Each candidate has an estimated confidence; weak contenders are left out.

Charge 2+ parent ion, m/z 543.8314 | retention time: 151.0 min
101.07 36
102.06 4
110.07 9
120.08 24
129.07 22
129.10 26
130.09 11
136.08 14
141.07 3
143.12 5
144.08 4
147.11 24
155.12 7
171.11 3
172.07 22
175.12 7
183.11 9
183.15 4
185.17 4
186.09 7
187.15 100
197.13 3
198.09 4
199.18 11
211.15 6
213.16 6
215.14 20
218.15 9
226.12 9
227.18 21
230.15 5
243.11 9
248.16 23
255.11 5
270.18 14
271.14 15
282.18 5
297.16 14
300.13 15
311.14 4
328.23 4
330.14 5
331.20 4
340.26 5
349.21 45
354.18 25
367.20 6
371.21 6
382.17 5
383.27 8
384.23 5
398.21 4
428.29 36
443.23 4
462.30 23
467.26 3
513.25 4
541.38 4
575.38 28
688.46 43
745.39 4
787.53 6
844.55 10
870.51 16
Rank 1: GANGVILITTK
Certainty: probable
Mass error: +3.5 ppm; Precursor neutral mass: 1085.648 Da; Order not shown by the fragments: G1-A2
What each peak is: 147.11 [y1] | 248.16 [y2] | 349.21 [y3] | 462.30 [y4] | 575.38 [y5] | 688.46 [y6] | 787.53 [y7] | 844.55 [y8] | 129.07 [b2] | 243.11 [b3] | 300.13 [b4] | 129.10 [y1-H2O] | 130.09 [y1-NH3] | 230.15 [y2-H2O] | 331.20 [y3-H2O] | 382.17 [b5-NH3] | 101.07 [a2] | 270.18 [int(GVI)] | 271.14 [int(NGV)] | 328.23 [int(LIT)] | 340.26 [int(ILI)] | 383.27 [int(GVIL)] | 384.23 [int(NGVI)]

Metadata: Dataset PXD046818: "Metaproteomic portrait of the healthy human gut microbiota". The sample: organism: human gut metagenome; material: feces; clinical group: healthy. The protein sample was treated with trypsin for digestion. MS2 spectra: HCD, acquired on orbitrap.